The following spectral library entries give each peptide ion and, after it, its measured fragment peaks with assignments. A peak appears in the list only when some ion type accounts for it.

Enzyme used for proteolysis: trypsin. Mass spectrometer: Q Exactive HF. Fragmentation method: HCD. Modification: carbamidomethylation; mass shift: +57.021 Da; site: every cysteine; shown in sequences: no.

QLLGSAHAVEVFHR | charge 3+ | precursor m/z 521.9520
[994.52, 0.14] [y8+]
[857.46, 0.73] [y7+]
[786.43, 0.66] [y6+]
[687.36, 0.45] [y5+]
[661.86, 0.13] [y12++]
[605.31, 0.26] [y11++]
[558.31, 0.25] [y4+]
[552.32, 0.20] [b6-H2O+]
[533.28, 0.05] [y9++]
[497.77, 0.18] [y8++]
[481.28, 0.06] [b5-H2O+]
[459.25, 0.24] [y3+]
[442.22, 0.05] [y3-NH3+]
[380.71, 0.12] [b8-H2O++]
[353.16, 0.11] [internal GSAH]
[345.19, 0.30] [b7-H2O++]
[338.21, 0.06] [b3-NH3+]
[312.18, 0.09] [y2+]
[295.15, 0.06] [y2-NH3+]
[242.15, 0.07] [b2+]
[225.12, 0.06] [b2-NH3+]
[224.14, 0.19] [b2-H2O+]
[214.15, 0.33] [a2+]
[209.10, 0.22] [internal AH]
[181.11, 0.07] [internal AH-CO]
[175.12, 0.44] [y1+]
[171.11, 0.07] [internal LG]
[158.09, 0.05] [y1-NH3+]
[143.12, 0.05] [internal LG-CO]
[120.08, 0.12] [imm(F)]
[110.07, 1.00] [imm(H)]
Probability: 0.99